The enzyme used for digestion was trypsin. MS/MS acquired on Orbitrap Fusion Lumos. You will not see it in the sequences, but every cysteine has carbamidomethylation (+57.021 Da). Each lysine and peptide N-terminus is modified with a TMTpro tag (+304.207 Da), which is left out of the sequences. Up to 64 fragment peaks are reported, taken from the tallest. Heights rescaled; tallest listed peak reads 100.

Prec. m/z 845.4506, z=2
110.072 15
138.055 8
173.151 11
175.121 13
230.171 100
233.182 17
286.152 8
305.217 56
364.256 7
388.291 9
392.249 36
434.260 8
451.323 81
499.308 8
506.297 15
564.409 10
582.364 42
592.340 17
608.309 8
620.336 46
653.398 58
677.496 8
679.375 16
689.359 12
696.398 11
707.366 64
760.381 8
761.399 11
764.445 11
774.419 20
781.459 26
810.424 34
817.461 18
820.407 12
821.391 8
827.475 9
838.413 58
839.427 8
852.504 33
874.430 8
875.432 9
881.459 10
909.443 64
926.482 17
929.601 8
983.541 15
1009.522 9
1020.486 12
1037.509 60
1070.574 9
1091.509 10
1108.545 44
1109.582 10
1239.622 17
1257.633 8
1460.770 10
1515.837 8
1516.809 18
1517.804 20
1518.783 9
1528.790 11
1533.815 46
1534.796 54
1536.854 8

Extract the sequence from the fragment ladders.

Converting the precursor at m/z 845.4506 (2+) to neutral mass gives 1688.887 Da.

The y series goes from the C-terminus, and its starting value is water plus a proton (19.018):
y1 451.323: +432.305 = K(+304.21)
y2 582.364: +131.041 = M
y3 653.398: +71.034 = A
y4 781.459: +128.061 = Q
y5 852.504: +71.045 = A
y6 983.541: +131.037 = M
y7 1070.574: +87.033 = S
End of the y ladder to MH+: 619.32 = a mass that would fit E + W, after taking off the terminal +304.21

The b series is read from the N-terminus and starts from a proton (1.007):
b1 392.249: +391.242 = S with the terminal +304.21
b2 506.297: +114.048 = N
b3 620.336: +114.039 = N
b4 707.366: +87.030 = S
b5 838.413: +131.047 = M
b6 909.443: +71.030 = A
b7 1037.509: +128.066 = Q
b8 1108.545: +71.036 = A
Last b ion to whole peptide (MH+, less water): 563.34 = a mass that would fit K(+304.21) + M

For the matched peptide, SNNSMAQAMK, the calculated mass is 1688.884 Da.

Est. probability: 99%
Ion assignments:
y1 +K: 451.32
y2 +M: 582.36
y3 +A: 653.40
y4 +Q: 781.46
y5 +A: 852.50
y6 +M: 983.54
y7 +S: 1070.57
b1 +S: 392.25
b2 +N: 506.30
b3 +N: 620.34
b4 +S: 707.37
b5 +M: 838.41
b6 +A: 909.44
b7 +Q: 1037.51
b8 +A: 1108.55
b4-18: 689.36
b5-18: 820.41
b5-17: 821.39
b7-17: 1020.49
b8-17: 1091.51
a1: 364.26
a3: 592.34
a4: 679.38
a6: 881.46
tag ion: 305.22